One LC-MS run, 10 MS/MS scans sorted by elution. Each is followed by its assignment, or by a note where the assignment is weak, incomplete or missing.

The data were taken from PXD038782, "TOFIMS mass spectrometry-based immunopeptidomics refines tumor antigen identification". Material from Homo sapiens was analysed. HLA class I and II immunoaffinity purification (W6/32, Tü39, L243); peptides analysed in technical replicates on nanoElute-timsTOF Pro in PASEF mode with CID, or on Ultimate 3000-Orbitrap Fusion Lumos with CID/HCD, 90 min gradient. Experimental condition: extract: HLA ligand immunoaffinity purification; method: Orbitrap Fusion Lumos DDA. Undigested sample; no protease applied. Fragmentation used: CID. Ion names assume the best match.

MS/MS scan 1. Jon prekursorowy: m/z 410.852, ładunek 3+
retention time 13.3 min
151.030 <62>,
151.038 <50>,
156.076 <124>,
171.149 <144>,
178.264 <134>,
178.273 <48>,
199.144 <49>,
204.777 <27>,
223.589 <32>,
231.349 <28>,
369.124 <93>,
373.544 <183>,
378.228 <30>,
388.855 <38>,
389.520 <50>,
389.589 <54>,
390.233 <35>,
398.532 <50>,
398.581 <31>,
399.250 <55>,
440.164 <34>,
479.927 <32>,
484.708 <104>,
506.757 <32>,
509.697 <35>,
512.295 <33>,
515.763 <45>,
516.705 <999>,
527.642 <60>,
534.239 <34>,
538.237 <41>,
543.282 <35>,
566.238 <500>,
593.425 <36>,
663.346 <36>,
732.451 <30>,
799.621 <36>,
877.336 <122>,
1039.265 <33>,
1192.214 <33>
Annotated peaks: -
ID: no confident match

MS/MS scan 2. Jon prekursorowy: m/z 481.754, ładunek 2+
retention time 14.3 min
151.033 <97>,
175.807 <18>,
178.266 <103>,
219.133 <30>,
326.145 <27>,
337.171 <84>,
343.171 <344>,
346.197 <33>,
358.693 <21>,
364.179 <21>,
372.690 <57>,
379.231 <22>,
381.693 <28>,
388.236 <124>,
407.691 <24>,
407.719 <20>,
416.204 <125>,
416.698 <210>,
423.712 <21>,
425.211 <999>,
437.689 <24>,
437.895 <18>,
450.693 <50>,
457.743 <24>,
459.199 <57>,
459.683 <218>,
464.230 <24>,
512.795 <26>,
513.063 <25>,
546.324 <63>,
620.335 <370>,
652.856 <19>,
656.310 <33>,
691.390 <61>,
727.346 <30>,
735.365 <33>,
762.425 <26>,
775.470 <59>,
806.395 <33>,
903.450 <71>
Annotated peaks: 219.133 [y2], 326.145 [b3-NH3], 337.171 [b6^2+], 343.171 [b3], 364.179 [b7-NH3^2+], 372.690 [b7^2+], 407.691 [b8-NH3^2+], 416.204 [b8^2+], 620.335 [y6], 656.310 [b6-NH3], 727.346 [b7-NH3], 735.365 [y7], 806.395 [y8]
ID: RADSSRASL - 98%
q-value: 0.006 | Order not fixed by the main ion series: S4-R6

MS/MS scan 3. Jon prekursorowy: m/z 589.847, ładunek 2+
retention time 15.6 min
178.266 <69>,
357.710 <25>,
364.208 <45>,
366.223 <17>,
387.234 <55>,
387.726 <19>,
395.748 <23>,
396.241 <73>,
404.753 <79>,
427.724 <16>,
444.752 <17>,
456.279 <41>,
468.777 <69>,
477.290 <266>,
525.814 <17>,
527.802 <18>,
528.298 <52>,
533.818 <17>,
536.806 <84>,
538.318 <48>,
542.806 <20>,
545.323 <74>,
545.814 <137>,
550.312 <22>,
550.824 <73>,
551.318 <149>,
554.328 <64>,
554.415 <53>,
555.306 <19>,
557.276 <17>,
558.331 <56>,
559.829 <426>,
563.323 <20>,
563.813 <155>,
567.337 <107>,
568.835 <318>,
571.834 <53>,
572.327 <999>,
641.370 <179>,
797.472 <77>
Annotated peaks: -
ID: no reliable match

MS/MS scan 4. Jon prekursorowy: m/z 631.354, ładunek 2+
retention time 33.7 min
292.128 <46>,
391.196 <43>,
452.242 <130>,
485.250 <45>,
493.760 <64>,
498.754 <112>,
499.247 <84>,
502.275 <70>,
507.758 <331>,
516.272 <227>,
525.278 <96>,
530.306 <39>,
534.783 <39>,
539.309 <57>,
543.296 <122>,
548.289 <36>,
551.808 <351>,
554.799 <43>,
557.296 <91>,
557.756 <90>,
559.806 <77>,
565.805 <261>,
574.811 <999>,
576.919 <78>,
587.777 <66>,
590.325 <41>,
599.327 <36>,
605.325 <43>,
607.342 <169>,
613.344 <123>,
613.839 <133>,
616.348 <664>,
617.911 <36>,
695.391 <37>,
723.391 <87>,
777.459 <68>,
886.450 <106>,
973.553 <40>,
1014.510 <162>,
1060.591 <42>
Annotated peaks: 391.196 [internal VYQ], 452.242 [b8^2+], 485.250 [b5], 507.758 [b9-NH3^2+], 516.272 [b9^2+], 530.306 [y9-H2O^2+], 539.309 [y9^2+], 557.296 [b10-NH3^2+], 565.805 [b10^2+], 723.391 [b7-NH3], 777.459 [y6], 886.450 [b8-NH3], 973.553 [y8-NH3], 1014.510 [b9-NH3], 1060.591 [y9-NH3]
ID: SPSGRRVYQVL - 95%
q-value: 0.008 | Order not fixed by the main ion series: S1-P2, S3-R5, R6-Y8

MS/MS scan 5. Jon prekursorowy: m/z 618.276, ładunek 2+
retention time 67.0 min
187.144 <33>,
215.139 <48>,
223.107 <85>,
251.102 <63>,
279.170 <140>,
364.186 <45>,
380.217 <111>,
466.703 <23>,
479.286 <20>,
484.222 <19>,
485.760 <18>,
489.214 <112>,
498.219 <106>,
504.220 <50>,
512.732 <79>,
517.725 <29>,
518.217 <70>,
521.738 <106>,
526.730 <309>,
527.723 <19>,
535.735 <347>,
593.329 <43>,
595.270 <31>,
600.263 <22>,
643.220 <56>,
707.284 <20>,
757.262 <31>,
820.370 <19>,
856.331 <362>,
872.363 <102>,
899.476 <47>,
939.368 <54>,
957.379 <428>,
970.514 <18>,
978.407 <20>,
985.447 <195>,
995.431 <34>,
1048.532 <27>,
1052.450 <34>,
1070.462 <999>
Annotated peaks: -
ID: no confident match

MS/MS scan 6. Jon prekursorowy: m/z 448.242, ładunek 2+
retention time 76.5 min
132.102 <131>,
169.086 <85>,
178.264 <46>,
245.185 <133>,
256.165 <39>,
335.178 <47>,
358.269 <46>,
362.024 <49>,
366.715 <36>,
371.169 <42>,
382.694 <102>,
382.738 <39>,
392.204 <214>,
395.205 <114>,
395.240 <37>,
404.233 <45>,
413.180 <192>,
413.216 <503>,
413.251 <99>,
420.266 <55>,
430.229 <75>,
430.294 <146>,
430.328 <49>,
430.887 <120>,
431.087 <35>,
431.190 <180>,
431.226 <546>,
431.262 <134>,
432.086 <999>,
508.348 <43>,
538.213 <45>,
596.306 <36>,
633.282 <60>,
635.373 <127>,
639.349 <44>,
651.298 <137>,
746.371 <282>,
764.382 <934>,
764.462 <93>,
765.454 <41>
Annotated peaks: 132.102 [y1], 245.185 [y2], 358.269 [y3], 538.213 [b5], 633.282 [b6-H2O], 651.298 [b6], 746.371 [b7-H2O], 764.382 [b7]
ID: DGTYTLII - 50%; or DSTSFILL - 10%
Different peptides fit this precursor.

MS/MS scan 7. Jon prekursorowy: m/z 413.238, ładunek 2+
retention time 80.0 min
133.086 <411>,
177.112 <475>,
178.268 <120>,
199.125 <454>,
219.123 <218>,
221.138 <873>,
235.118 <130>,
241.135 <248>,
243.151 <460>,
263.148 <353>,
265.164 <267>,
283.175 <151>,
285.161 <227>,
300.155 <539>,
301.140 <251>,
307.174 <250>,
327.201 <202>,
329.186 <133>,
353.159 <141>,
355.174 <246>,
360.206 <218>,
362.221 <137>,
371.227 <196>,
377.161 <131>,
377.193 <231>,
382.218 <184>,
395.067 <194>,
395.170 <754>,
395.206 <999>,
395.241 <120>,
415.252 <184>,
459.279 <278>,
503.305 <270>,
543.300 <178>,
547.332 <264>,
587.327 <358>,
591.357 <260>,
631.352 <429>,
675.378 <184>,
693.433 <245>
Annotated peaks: -
ID: no peptide assigned

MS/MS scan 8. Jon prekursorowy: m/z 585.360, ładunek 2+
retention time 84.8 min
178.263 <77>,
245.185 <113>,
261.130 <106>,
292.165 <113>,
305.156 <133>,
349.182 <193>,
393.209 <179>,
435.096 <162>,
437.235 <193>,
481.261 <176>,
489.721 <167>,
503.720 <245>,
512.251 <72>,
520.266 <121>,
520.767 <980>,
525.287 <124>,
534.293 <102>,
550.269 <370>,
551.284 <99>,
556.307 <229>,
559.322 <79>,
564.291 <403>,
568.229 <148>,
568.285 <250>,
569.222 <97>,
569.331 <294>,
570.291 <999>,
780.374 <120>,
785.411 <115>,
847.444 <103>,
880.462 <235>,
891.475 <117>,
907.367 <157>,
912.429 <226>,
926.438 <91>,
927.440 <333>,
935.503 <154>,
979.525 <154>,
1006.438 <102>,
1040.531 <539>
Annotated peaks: -
ID: no reliable match

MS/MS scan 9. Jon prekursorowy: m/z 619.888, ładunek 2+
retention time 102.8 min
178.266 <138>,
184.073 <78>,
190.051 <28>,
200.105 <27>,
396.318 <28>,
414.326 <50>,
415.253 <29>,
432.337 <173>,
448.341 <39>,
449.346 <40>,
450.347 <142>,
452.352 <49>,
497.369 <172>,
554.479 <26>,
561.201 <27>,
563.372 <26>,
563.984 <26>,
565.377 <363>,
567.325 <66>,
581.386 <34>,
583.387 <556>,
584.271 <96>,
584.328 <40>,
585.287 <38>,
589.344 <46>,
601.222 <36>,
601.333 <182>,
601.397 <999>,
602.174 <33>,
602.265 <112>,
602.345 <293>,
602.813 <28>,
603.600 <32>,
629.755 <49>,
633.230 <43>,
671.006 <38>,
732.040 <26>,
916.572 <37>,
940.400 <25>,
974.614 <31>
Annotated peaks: -
ID: no reliable match

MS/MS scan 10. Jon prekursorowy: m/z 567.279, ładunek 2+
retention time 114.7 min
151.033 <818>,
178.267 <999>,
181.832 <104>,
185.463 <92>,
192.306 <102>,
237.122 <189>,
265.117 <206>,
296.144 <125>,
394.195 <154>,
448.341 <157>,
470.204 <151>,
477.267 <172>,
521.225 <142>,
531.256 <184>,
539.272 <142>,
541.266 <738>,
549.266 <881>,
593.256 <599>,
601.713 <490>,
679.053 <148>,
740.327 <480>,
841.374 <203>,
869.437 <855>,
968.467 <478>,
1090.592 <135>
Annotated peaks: -
ID: unknown